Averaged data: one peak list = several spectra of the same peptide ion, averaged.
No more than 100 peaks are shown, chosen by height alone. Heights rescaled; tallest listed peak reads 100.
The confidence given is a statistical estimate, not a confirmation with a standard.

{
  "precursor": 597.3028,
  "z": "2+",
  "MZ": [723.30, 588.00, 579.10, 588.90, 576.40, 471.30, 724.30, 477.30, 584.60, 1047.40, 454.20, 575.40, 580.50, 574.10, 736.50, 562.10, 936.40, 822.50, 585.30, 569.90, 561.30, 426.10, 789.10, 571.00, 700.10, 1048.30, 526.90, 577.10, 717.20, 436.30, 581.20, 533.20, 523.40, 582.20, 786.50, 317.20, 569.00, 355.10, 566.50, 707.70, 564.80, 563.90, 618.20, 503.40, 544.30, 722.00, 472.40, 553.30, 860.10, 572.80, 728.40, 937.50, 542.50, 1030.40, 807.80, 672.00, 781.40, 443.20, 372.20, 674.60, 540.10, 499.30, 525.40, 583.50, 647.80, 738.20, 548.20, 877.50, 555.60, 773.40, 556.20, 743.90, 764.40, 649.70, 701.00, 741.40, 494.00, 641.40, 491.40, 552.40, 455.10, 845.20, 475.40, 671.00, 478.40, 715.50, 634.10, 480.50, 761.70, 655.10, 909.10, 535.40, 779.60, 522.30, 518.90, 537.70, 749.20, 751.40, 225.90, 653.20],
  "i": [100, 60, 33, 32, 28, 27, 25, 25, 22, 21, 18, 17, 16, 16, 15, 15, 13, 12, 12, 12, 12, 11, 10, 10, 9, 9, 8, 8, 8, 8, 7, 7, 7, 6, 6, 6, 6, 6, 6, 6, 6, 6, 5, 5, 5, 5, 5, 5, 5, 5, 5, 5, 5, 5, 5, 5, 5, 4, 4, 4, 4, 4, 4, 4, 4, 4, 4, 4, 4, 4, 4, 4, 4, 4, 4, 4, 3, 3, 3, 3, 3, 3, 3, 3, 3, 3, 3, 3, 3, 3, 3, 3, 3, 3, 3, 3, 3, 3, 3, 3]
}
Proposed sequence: AGENVFVC(+57.02)GIK - 99%
Monoisotopic mass: 1192.5910 Da
From protein: Exosome complex component rrp43 (rrp43, Q10205)
Residues: 65-75
Residues whose order the peaks leave open: G2-E3, G9-I10
Peak annotations: y6 723.30, prec-18^2+ 588.00, y5 576.40, b5 471.30, y6 M+1 724.30, y4 477.30, b10 1047.40, b5-17 454.20, y10^2+ 562.10, y8 936.40, y7 822.50, b10 M+1 1048.30, y3 317.20, b4-17 355.10, b5 M+1 472.40, y8 M+1 937.50, b4 372.20, b8 877.50, b5-17 M+1 455.10, y4 M+1 478.40

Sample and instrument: Organism: Schizosaccharomyces pombe. Fragmentation by CID. MS2 resolution: low (0.5 m/z tolerance).